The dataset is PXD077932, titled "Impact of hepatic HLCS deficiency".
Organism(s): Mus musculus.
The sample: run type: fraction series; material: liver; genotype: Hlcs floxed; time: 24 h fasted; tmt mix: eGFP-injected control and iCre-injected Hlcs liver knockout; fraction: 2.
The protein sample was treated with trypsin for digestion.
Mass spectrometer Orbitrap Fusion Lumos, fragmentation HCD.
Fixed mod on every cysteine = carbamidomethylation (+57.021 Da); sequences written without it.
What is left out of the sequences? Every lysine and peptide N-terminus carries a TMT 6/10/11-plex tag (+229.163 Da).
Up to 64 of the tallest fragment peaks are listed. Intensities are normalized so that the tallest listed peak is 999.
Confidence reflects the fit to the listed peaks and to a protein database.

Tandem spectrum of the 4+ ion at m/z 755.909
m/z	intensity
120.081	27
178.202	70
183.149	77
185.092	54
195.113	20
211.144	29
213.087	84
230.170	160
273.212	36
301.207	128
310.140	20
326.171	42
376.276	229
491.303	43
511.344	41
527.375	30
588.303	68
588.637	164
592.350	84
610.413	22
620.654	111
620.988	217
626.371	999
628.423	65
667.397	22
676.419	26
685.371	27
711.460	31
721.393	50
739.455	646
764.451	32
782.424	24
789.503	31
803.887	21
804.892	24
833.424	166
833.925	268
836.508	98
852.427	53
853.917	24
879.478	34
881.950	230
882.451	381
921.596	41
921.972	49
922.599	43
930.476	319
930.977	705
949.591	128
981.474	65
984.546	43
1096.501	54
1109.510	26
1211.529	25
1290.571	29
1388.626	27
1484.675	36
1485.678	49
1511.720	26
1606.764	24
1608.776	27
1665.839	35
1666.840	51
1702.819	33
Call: APLDIPIPDPPPKDDEMETDK, probability 0.99
Modifications: only the fixed ones | Monoisotopic mass: 3019.6032 Da | Explained intensity: 87% | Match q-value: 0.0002 | From protein: Proteasome activator complex subunit 2 (Psme2, P97372) | Residues: 62-82 | Stretches of unproven order: P2-L3, P8-D9, P12-K13
Assigned peaks:
120.081	27	unassigned
178.202	70	unassigned
183.149	77	internal PL-CO
185.092	54	internal PD-CO
195.113	20	internal PP
211.144	29	internal PL
213.087	84	internal PD
230.170	160	intact tag
273.212	36	a1
301.207	128	b1
310.140	20	internal PDP
326.171	42	internal PLD
376.276	229	y1
491.303	43	y2
511.344	41	b3
527.375	30	unassigned
588.303	68	y11+++
588.637	164	unassigned
592.350	84	y3
610.413	22	unassigned
620.654	111	y12+++
620.988	217	y12+++ isotope
626.371	999	b4
628.423	65	unassigned
667.397	22	internal PPKD
676.419	26	unassigned
685.371	27	internal PKDD
711.460	31	a5
721.393	50	y4
739.455	646	b5
764.451	32	internal PPPKD
782.424	24	internal PPKDD
789.503	31	unassigned
803.887	21	unassigned
804.892	24	unassigned
833.424	166	y10++
833.925	268	y10++ isotope
836.508	98	b6
852.427	53	y5
853.917	24	unassigned
879.478	34	internal PPPKDD
881.950	230	y11++
882.451	381	y11++ isotope
921.596	41	a7
921.972	49	unassigned
922.599	43	a7 isotope
930.476	319	y12++
930.977	705	y12++ isotope
949.591	128	b7
981.474	65	y6
984.546	43	unassigned
1096.501	54	y7
1109.510	26	unassigned
1211.529	25	y8
1290.571	29	unassigned
1388.626	27	unassigned
1484.675	36	unassigned
1485.678	49	unassigned
1511.720	26	unassigned
1606.764	24	unassigned
1608.776	27	unassigned
1665.839	35	y10
1666.840	51	y10 isotope
1702.819	33	unassigned